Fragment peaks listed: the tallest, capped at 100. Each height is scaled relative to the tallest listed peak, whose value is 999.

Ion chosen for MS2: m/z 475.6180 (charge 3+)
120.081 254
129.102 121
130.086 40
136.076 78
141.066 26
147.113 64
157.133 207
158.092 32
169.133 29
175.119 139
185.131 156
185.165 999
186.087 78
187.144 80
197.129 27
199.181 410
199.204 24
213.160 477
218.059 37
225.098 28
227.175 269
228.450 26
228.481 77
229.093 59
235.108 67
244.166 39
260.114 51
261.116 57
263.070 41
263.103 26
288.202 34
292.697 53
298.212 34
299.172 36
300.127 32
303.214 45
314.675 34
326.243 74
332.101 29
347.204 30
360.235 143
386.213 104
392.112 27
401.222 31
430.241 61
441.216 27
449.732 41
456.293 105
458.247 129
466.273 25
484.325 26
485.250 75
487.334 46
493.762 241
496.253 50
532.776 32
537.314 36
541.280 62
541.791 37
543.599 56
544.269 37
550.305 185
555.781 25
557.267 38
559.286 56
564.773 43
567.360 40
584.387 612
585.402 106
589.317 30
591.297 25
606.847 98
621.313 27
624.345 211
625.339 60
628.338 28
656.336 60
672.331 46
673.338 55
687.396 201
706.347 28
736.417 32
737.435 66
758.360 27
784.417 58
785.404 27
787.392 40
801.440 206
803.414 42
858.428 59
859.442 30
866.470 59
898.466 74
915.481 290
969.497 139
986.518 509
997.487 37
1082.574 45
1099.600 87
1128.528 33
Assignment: LVILANNCPALRK
Match confidence: very strong
Mods: none; Intensity explained: 61%; Backbone bonds with an ion: 10 of 12; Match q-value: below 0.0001; Order taken from the database: L1-V2, A10-L11
Labelled peaks: a2 = 185.17; y5 = 584.39; y9 = 986.52; b2 = 213.16; internal-IL-CO = 199.18; y8 = 915.48; internal-IL = 227.18; y9++ = 493.76; y7 = 801.44; y6 = 687.40; y10++ = 550.31; y9-NH3 = 969.50; y8++ = 458.25; y1-H2O = 129.10; y11++ = 606.85; y10 = 1099.60; internal-AN = 186.09; y9-NH3++ = 485.25; b3 = 326.24; y1 = 147.11; internal-NN = 229.09; y7-NH3 = 784.42; y5++ = 292.70; y4 = 487.33; y2 = 303.21; y10-NH3 = 1082.57; y8-NH3++ = 449.73; y5-NH3 = 567.36; y1-NH3 = 130.09; y10-NH3++ = 541.79; internal-NC = 218.06; internal-LAN = 299.17; internal-ANN = 300.13; internal-AN-CO = 158.09; y7++ = 401.22; internal-NNC = 332.10
Probable second peptide in the scan: LALDM[Oxidation]EISAYRK, charge 3, m/z 475.92; its peaks: b3 = 298.21; y3 = 466.27; y4 = 537.31; y5 = 624.35; y7 = 866.47; y9 = 1128.53

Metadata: organism=Homo sapiens. The proteins were cleaved with trypsin. The fragmentation method was HCD, and the measurements were made on Orbitrap Exploris 480.